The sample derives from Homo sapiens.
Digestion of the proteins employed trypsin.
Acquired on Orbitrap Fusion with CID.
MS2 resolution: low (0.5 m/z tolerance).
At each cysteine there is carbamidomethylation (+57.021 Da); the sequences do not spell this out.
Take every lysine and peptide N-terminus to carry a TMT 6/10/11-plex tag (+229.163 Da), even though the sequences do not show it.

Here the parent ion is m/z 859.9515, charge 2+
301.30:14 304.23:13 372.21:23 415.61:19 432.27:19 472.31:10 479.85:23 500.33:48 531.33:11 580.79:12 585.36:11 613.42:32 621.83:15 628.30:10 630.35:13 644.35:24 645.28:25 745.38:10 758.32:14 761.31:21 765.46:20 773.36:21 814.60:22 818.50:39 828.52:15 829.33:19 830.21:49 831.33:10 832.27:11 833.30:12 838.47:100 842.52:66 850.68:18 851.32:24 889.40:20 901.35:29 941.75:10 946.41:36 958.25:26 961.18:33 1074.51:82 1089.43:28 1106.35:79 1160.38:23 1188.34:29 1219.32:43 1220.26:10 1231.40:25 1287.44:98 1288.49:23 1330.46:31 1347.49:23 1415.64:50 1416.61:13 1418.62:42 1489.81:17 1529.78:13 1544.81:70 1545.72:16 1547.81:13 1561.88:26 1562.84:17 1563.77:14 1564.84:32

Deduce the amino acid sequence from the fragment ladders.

Neutral precursor mass: 1717.888 Da, from m/z 859.9515 at charge 2+.

y series, read from the C-terminus, starting from water plus a proton (19.018):
y? 630.35: +611.33 = residues not identified by this step
y? 761.31: +130.96 = M
y? 818.50: +57.19 = G
y? 889.40: +70.90 = A
y? 946.41: +57.01 = G
y? 1106.35: +159.94 = C(+57.02)
y? 1219.32: +112.97 = L/I
y? 1347.49: +128.17 = Q
y? 1418.62: +71.13 = A
From the final y ion to the full peptide (MH+): 300.28 = A with the terminal +229.16

From the N-terminus, the b series, with one proton (1.007) as its origin:
b1 301.30: +300.29 = A with the terminal +229.16
b2 372.21: +70.91 = A
b3 500.33: +128.12 = Q
b4 613.42: +113.09 = L/I
b5 773.36: +159.94 = C(+57.02)
b6 830.21: +56.85 = G
b7 901.35: +71.14 = A
b8 958.25: +56.90 = G
b9 1089.43: +131.18 = M
b10 1160.38: +70.95 = A
b11 1231.40: +71.02 = A
b12 1330.46: +99.06 = V
b14 1544.81: +214.35 = maybe D + V, or L/I + T; order not shown
The gap from the last b ion to the whole peptide (MH+, less water) is 156.08, which corresponds to R

Together the steps give AAQLCGAGMAAV[214.35 Da]R, with each open stretch written as its mass. L stands for leucine or isoleucine, which have the same mass.

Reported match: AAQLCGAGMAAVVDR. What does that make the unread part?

214.35 Da is VD, whose residues add up to 214.095.
Peptide mass: 1717.881 Da (calculated).

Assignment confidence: confident
Fragment assignments: 301.30 [b1] | 372.21 [b2] | 472.31 [a3] | 500.33 [b3] | 585.36 [a4] | 613.42 [b4] | 630.35 [y6] | 745.38 [a5] | 761.31 [y7] | 773.36 [b5] | 818.50 [y8] | 830.21 [b6] | 831.33 [b6 iso1] | 850.68 [prec-H2O++] | 889.40 [y9] | 901.35 [b7] | 946.41 [y10] | 958.25 [b8] | 1089.43 [b9] | 1106.35 [y11] | 1160.38 [b10] | 1219.32 [y12] | 1220.26 [y12 iso1] | 1231.40 [b11] | 1330.46 [b12] | 1347.49 [y13] | 1418.62 [y14] | 1544.81 [b14] | 1545.72 [b14 iso1]